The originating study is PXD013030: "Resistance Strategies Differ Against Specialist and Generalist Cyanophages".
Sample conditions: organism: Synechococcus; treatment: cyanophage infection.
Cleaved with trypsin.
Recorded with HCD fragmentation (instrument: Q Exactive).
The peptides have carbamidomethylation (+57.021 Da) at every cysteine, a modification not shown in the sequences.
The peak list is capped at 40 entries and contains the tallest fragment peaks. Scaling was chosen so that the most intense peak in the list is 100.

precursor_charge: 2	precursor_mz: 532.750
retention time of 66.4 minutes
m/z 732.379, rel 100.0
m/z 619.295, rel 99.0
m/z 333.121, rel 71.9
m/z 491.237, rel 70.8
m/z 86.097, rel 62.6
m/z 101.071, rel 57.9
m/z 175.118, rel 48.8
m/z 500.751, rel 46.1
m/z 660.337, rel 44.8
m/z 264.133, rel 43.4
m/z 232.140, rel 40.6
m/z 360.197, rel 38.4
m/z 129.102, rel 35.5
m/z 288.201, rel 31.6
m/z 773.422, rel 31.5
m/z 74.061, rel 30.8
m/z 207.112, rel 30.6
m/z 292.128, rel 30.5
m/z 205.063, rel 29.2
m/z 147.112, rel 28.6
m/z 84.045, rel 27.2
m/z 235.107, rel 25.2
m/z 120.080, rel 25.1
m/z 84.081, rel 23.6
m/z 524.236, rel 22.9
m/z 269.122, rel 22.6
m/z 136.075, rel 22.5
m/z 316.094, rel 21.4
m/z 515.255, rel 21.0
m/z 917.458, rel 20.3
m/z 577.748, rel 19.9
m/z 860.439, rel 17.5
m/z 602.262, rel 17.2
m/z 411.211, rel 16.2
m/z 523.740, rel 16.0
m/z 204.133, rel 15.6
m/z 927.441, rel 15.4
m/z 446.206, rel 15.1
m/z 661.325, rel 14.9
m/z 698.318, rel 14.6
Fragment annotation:
  175.118 y1 +R
  232.140 y2 +G
  360.197 y3 +Q
  491.237 y4 +M
  619.295 y5 +Q
  732.379 y6 +I
  860.439 y7 +Q
  917.458 y8 +G
  205.063 b2 +M(ox)G
  333.121 b3 +Q
  446.206 b4 +I
  269.122 b3-CH4SO
  316.094 b3-NH3
  500.751 precursor-CH4SO++
  523.740 precursor-H2O++
  524.236 precursor-NH3++
  84.045 imm. Q-NH3
  86.097 imm. L/I
  101.071 imm. Q
Call: M(ox)GQIQMQGR
Assignment confidence: 99%
Mods: oxidation on M1
Calculated mass: 1063.4903 Da
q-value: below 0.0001
Precursor neutral mass: 1063.485 Da